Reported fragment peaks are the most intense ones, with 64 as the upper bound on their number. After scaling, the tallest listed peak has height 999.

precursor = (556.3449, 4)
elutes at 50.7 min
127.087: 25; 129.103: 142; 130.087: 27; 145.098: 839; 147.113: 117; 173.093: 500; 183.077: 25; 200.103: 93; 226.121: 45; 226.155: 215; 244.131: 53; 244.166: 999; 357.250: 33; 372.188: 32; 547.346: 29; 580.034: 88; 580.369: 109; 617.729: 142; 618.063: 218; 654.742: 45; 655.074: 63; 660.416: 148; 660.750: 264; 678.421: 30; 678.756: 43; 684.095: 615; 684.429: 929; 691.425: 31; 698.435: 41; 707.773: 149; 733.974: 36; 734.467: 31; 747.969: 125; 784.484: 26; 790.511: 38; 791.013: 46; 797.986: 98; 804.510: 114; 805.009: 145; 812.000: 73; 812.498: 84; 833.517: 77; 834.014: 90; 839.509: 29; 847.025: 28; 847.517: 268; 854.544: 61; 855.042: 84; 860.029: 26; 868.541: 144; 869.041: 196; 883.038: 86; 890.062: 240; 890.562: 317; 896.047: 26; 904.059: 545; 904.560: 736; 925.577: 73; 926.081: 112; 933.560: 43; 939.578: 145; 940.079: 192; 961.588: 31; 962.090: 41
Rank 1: TAAQIVLRFNIQRGVVVIPK, 0.90
Mods: none
Calculated monoisotopic mass: 2221.3423 Da
Error: +3.7 ppm
Share of listed intensity explained: 55%
Protein match: Aldo-keto reductase family 1 member D1 (AKR1D1, P51857)
Species: Homo sapiens
Measured neutral mass: 2221.350 Da
Stretches of unproven order: V6-V17
Identified fragments: y2 = 244.166; y18^3 isotope = 684.429; a2 = 145.098; y18^3 = 684.095; b2 = 173.093; y17^3 isotope = 660.750; y16^3 isotope = 618.063; y2-H2O = 226.155; y19^3 = 707.773; y17^3 = 660.416; y16^3 = 617.729; y1-H2O = 129.103; y1 = 147.113; y16^2 = 926.081; y15^3 isotope = 580.369; y15^3 = 580.034; b3 = 244.131; b3-H2O = 226.121; b17^2 = 933.560; y3 = 357.250; b4 = 372.188; y1-NH3 = 130.087

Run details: Sample source (organism): Homo sapiens. The proteins had been digested by trypsin. Fragmentation used: HCD.